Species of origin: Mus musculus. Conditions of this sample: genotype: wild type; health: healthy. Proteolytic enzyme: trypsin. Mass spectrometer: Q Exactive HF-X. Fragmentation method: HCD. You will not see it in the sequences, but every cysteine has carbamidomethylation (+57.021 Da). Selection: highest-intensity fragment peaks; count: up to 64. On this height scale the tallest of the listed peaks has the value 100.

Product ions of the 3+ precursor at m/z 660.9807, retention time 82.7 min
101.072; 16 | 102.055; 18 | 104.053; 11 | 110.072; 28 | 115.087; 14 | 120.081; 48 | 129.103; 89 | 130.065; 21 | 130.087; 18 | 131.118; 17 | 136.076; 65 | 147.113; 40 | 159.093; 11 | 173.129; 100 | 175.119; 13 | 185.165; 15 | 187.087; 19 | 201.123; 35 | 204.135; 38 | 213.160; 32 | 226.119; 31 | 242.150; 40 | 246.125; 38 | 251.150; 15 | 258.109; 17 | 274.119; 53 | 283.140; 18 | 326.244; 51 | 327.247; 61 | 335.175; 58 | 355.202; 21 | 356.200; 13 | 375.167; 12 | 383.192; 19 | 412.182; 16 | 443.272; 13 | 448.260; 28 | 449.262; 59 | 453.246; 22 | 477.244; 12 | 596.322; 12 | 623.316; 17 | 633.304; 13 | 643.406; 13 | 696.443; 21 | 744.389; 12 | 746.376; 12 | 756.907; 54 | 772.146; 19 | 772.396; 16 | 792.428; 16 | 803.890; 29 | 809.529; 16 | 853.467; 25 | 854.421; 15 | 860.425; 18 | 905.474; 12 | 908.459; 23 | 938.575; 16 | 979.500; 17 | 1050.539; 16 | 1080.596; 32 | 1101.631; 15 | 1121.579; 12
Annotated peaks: {"y1 +K": 147.113, "y8": 908.459, "y9 +A": 979.500, "y10 +A": 1050.539, "y11 +A": 1121.579, "y15^2": 803.890, "y16^2 +T": 854.421, "b2 +SW": 274.119, "b3 +T": 375.167, "y1-H2O": 129.103, "y1-NH3": 130.087, "a2": 246.125, "imm Q": 101.072, "imm E": 102.055, "imm M": 104.053, "imm H": 110.072, "imm F": 120.081, "imm Y": 136.076, "imm W": 159.093}
Leading candidate: SWTPQEMAAAGFYHTGVK
How sure: 0.90
Close rivals: nothing close
Mods: none; Mass error: +0.1 ppm; Matched intensity: 33%; Bonds covered: 7 of 17
Further peaks fit a co-eluting peptide: QTGLAPGQEYEISLHIVK (3+, m/z 661.69): y6 696.443, y7 809.529, y8 938.575, y9 1101.631